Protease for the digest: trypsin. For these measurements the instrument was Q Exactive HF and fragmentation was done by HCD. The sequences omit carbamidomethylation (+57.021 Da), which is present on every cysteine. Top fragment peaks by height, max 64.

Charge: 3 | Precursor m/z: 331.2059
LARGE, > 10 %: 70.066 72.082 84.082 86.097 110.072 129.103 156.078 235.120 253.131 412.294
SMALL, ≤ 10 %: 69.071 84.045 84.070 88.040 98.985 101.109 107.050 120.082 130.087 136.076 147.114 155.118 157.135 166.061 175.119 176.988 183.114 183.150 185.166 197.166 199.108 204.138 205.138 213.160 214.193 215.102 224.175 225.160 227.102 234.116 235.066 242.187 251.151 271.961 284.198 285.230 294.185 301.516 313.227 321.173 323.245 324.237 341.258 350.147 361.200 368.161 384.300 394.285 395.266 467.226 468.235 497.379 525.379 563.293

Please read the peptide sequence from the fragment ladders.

The precursor, m/z 331.2059 with charge state 3+, has neutral mass 990.596 Da.

y ladder, read from the C-terminal end, beginning with water plus a proton (19.018):
y1 156.078: +137.060 = H
y2 253.131: +97.053 = P
y3 368.161: +115.030 = D
y4 467.226: +99.065 = V
Delta (MH+ - last y): 524.38 = a gap (residues unknown)

b ladder as read from the N-terminus, with a proton (1.007) as the base:
b2 242.187: +241.180 = possibly K + L/I (order not shown)
b3 341.258: +99.071 = V
b4 412.294: +71.036 = A
b5 525.379: +113.085 = L/I

From these steps alone: [241.180]VALVDPH. I and L are not distinguished.

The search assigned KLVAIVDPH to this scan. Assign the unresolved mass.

241.180 = KL (calculated 241.179)
The peptide's calculated mass is 990.586 Da.

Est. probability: 99%
Labelled peaks: immonium L/I at 86.097; y2 at 253.131; immonium K-NH3 at 84.082; immonium V at 72.082; y1 at 156.078; b4 at 412.294; immonium P at 70.066; y2-H2O at 235.120; immonium H at 110.072; b5 at 525.379; y3 at 368.161; y4 at 467.226; b3 at 341.258; a4 at 384.300; b3-H2O at 323.245; b4-H2O at 394.285; internal LVA at 284.198; b4-NH3 at 395.266; a2 at 214.193; b2 at 242.187; a1 at 101.109; y4^2+ at 234.116; internal LV at 213.160; b2-NH3 at 225.160; y3-H2O at 350.147; internal VD at 215.102; internal LV-CO at 185.166; immonium D at 88.040; b2-H2O at 224.175